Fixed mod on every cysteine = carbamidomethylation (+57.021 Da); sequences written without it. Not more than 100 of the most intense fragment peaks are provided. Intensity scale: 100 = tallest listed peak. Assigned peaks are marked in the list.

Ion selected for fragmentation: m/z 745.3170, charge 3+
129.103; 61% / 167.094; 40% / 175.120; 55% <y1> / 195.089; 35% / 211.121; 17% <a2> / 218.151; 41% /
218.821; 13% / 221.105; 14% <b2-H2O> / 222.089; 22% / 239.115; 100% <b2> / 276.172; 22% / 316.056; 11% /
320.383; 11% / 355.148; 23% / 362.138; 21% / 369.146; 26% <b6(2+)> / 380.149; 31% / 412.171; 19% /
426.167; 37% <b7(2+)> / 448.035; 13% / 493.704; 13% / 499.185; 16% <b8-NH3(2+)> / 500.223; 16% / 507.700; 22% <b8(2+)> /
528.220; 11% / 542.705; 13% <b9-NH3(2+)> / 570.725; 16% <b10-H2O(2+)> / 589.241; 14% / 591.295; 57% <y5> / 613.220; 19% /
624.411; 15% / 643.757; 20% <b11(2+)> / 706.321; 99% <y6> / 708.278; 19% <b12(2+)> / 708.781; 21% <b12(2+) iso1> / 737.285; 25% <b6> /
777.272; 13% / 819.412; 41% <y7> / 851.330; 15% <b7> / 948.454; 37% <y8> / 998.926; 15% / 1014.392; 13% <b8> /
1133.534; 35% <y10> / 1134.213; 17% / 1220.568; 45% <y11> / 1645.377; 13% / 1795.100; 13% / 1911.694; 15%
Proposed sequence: THSCNHNYSGQEIDAMVDR, 99%
Calculated mass: 2232.9277 Da | Precursor mass error: +0.7 ppm | Intensity explained: 58% | Bonds covered: 10 of 18 | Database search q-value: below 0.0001 | Precursor neutral mass: 2232.929 Da | Residues the ladder does not order: T1-H2, S3-H6, G10-Q11, A15-D18

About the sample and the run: Proteins were proteolysed with trypsin. Instrument: Orbitrap Exploris 480, HCD.